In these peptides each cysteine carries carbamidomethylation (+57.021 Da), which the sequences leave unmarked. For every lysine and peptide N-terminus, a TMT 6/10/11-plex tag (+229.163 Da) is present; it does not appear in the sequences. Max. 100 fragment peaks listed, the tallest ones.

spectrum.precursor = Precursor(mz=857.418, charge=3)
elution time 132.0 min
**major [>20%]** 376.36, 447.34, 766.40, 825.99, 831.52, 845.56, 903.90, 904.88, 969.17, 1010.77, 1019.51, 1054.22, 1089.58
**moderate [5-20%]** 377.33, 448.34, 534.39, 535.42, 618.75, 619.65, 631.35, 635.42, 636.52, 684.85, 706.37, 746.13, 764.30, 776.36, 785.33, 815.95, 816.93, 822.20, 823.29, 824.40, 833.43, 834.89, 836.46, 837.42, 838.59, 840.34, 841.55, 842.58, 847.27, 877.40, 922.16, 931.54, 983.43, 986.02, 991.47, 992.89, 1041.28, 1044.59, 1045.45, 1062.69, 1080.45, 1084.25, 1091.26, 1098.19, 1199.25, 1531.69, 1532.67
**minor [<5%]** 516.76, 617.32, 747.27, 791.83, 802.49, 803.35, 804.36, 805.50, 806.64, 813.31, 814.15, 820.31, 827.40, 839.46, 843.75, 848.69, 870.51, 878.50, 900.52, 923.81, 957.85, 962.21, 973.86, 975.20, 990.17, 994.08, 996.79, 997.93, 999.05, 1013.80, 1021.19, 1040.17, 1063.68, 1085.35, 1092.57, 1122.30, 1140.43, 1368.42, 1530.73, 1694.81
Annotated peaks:
- 376.36: y1
- 447.34: y2
- 534.39: y3
- 635.42: y4
- 877.40: y6
- 706.37: b4
- 618.75: b9(2+)
- 1530.73: b11
- 847.27: b12(2+)
- 903.90: b13(2+)
- 1098.19: b17(2+)
- 377.33: y1 iso1
- 448.34: y2 iso1
- 535.42: y3 iso1
- 636.52: y4 iso1
- 878.50: y6 iso1
Best match: AEEFSEAQDMYYLETSAK
How sure: probable, 90%
PTMs: only the fixed ones
Calculated monoisotopic mass: 2569.2300 Da
Bonds covered: 9 of 17
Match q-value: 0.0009
Protein match: Ras-related protein Rab-30 (RAB30, Q15771)
Residues: 137-154
Species: Homo sapiens
Stretches of unproven order: A1-F4, S5-D9, M10-Y11

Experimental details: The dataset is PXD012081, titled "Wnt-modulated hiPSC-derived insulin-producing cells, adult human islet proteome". Organism: Homo sapiens. The sample: run type: fraction series; material: hiPSC-derived pancreatic endocrine cells and adult pancreatic islets (mixed in TMT pool); extract: basic pH reversed-phase peptide fraction. Cleavage enzyme: trypsin. Mass spectrometer: Orbitrap Fusion. Fragmentation method: CID. Expect fragment mass errors of up to 0.5 m/z.